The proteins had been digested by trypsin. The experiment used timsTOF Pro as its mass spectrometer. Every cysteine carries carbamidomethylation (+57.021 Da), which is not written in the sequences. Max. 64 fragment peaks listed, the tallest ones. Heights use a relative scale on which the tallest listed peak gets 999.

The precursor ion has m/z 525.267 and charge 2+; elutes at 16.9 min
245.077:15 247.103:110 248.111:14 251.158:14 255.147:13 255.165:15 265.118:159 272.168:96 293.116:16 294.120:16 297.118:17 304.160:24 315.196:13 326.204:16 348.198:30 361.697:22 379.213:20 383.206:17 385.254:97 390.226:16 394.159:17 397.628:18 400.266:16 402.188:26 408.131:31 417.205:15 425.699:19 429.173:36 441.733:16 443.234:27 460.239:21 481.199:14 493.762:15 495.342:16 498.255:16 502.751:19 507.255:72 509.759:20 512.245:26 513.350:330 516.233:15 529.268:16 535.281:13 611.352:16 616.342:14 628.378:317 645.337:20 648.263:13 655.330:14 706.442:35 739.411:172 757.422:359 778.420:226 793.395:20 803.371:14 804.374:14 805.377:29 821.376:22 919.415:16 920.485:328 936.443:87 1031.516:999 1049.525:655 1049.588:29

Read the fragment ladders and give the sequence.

Since the precursor at m/z 525.267 has charge 2+, its neutral mass is 1048.519 Da.

The y-ion series, read from the C-terminus, with a start of 19.018 (water plus a proton):
y 385.254: +366.236 = an unread stretch
y 513.350: +128.096 = K
y 628.378: +115.028 = D
y 757.422: +129.044 = E
y 920.485: +163.063 = Y
Last y -> MH+ (whole peptide): 129.04 = E

b series, N-terminal end first, starting from the mass of a proton (1.007):
b2 293.116: +292.109 = a gap, perhaps E + Y
b 821.376: +528.260 = an unread stretch
(MH+ - H2O) less the final b ion: 210.14 = a gap, perhaps L/I + P

Across the two ladders, b 821.376 to the complement of y 385.254: 156.10 = R

Result: EYEDKR<gap 210.14>, incomplete where a mass is shown.

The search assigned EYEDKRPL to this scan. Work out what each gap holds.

- PL: calculated 210.137, observed 210.14
The peptide's calculated mass is 1048.519 Da.

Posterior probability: 99%
Marked peaks: 265.118 (a_2), 293.116 (b_2), 379.213 (y_6++), 385.254 (y_3), 394.159 (a_3), 402.188 (b_6-H2O++), 495.342 (y_4-H2O), 513.350 (y_4), 529.268 (int(EDKR)), 611.352 (y_5-NH3), 628.378 (y_5), 739.411 (y_6-H2O), 757.422 (y_6), 803.371 (b_6-H2O), 821.376 (b_6), 920.485 (y_7), 1049.525 (parent)